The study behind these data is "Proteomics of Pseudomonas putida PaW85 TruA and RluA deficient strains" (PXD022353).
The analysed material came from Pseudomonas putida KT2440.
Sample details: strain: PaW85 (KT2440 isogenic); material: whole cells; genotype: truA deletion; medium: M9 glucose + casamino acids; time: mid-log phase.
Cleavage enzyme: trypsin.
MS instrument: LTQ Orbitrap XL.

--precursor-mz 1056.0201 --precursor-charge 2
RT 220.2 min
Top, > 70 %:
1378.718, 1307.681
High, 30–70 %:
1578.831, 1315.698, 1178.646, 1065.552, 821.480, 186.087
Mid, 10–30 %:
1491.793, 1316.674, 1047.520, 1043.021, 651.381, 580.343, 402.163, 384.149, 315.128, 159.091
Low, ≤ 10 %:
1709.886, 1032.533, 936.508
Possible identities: {"NAESMSLAEIEN(+0.98)GIATFGKK": "very strong"}
PTMs: deamidation on N12
Chemical formula: C90H147N23O33S
Calculated mass: 2110.0252 Da
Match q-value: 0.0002
Source protein: Dihydrolipoyllysine-residue succinyltransferase component of 2-oxoglutarate dehydrogenase complex (sucB, Q88FB0)
Protein positions: 288-307
Species: Pseudomonas putida
Marked peaks:
- 186.087: b2
- 315.128: b3
- 384.149: b4-H2O
- 402.163: b4
- 580.343: y5
- 651.381: y6
- 821.480: y8
- 936.508: y9
- 1065.552: y10
- 1178.646: y11
- 1307.681: y12
- 1378.718: y13
- 1491.793: y14
- 1578.831: y15
- 1709.886: y16